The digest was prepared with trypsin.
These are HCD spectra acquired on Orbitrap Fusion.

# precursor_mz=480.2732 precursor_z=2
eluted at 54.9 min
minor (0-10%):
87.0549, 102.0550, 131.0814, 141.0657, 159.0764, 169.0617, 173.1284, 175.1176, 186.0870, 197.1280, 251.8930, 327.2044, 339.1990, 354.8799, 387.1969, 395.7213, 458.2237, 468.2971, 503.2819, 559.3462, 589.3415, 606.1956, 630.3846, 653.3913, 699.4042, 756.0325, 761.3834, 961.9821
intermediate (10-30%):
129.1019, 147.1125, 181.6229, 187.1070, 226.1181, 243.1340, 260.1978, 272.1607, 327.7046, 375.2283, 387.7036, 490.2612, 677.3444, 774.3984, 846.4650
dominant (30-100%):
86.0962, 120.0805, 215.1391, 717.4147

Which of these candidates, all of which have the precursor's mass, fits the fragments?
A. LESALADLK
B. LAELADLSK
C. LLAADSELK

A: LESALADLK. Matched b and y ion counts: 8 for A, 2 for B and 3 for C.

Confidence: high, 99%
Annotated peaks: 147.1125 -> y1, 260.1978 -> y2, 375.2283 -> y3, 559.3462 -> y5, 630.3846 -> y6, 717.4147 -> y7, 846.4650 -> y8, 243.1340 -> b2, 129.1019 -> y1-H2O, 699.4042 -> y7-H2O, 215.1391 -> a2, 131.0814 -> SA-CO internal, 141.0657 -> SA-H2O internal, 159.0764 -> SA internal, 272.1607 -> SAL internal, 86.0962 -> Imm-L/I, 102.0550 -> Imm-E